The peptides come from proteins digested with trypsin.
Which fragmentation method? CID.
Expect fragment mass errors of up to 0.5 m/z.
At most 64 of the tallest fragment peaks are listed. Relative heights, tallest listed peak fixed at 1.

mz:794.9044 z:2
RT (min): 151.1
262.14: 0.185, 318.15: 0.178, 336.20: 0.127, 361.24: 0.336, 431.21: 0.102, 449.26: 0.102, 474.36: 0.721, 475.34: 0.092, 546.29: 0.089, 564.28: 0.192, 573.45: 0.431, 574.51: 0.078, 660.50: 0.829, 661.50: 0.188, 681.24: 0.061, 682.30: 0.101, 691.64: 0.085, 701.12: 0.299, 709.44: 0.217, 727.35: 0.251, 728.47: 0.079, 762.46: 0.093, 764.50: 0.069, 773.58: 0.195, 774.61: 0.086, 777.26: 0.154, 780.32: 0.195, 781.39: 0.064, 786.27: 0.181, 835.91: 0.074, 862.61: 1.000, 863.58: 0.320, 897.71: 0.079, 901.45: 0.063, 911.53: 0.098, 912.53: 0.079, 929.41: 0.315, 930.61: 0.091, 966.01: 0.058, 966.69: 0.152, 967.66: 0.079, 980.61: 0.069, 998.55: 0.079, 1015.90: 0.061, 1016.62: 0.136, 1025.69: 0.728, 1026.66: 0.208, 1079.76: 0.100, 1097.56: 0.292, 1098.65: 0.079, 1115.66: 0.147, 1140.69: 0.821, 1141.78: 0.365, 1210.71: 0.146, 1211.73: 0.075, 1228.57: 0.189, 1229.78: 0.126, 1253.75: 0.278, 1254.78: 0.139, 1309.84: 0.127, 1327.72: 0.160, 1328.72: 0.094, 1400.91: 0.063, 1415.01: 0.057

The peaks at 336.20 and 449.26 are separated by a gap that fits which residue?
Here the gap is 113.06, a match for leucine or isoleucine (L/I) with its residue mass of 113.08.

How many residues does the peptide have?
14 residues long.

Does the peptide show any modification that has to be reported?
Modifications to report: none.

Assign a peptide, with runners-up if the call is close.
TSFLDYAMSVIVSR
Chance of being right: 99%
Alternatives: none

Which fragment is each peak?
262.14 [y2] | 361.24 [y3] | 474.36 [y4] | 573.45 [y5] | 660.50 [y6] | 862.61 [y8] | 1025.69 [y9] | 1140.69 [y10] | 1253.75 [y11] | 1400.91 [y12] | 701.12 [y12²⁺] | 336.20 [b3] | 449.26 [b4] | 564.28 [b5] | 727.35 [b6] | 929.41 [b8] | 1016.62 [b9] | 1115.66 [b10] | 1228.57 [b11] | 1327.72 [b12] | 773.58 [y7-H2O] | 318.15 [b3-H2O] | 431.21 [b4-H2O] | 546.29 [b5-H2O] | 709.44 [b6-H2O] | 780.32 [b7-H2O] | 911.53 [b8-H2O] | 998.55 [b9-H2O] | 1097.56 [b10-H2O] | 1210.71 [b11-H2O] | 901.45 [a8] | 786.27 [p-H2O²⁺] | 475.34 [y4 isotope] | 574.51 [y5 isotope] | 661.50 [y6 isotope] | 728.47 [b6 isotope] | 774.61 [y7-H2O isotope] | 781.39 [b7-H2O isotope] | 863.58 [y8 isotope] | 1026.66 [y9 isotope] | 1098.65 [b10-H2O isotope] | 1141.78 [y10 isotope] | 1211.73 [b11-H2O isotope] | 1254.78 [y11 isotope] | 1328.72 [b12 isotope]

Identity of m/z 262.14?
The peak at m/z 262.14 comes from y2, that is, the last 2 residues (SR), charge 1+.

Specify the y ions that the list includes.
y2, y3, y4, y5, y6, y8, y9, y10, y11 and y12.

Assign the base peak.
It is y8 at m/z 862.61: the last 8 residues (AMSVIVSR), charge 1+.

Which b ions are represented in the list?
b3, b4, b5, b6, b8, b9, b10, b11 and b12.